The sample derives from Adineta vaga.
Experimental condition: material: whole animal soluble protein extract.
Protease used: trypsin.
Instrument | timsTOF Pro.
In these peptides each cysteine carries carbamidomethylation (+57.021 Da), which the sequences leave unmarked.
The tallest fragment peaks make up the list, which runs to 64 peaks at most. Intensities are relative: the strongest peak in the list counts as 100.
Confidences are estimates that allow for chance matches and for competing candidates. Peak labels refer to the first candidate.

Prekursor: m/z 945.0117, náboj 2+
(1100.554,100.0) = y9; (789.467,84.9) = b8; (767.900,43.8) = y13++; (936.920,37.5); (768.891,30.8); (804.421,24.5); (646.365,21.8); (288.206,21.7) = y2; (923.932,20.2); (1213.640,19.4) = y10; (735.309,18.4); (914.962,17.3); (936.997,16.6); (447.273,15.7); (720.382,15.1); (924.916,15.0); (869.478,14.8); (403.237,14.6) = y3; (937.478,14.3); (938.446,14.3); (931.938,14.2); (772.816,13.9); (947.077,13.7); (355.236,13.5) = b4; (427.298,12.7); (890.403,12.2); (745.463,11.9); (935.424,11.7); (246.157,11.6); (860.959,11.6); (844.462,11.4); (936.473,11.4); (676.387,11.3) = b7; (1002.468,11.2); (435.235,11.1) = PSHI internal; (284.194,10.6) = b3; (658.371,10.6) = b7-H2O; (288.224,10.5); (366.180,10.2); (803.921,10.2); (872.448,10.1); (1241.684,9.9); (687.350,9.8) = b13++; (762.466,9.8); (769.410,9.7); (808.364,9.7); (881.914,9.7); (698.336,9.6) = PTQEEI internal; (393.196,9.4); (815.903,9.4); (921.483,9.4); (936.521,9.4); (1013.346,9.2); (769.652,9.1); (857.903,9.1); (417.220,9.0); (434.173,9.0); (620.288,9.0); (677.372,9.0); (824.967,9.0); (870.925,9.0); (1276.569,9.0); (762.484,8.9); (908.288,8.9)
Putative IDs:
- IGIAPSHIPTQEEIDIR, 90%
Intensity explained: 35%; Bond coverage: 7 of 16; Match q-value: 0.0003; Stretches of unproven order: I1-I3, P5-H7, P9-E13, I16-R17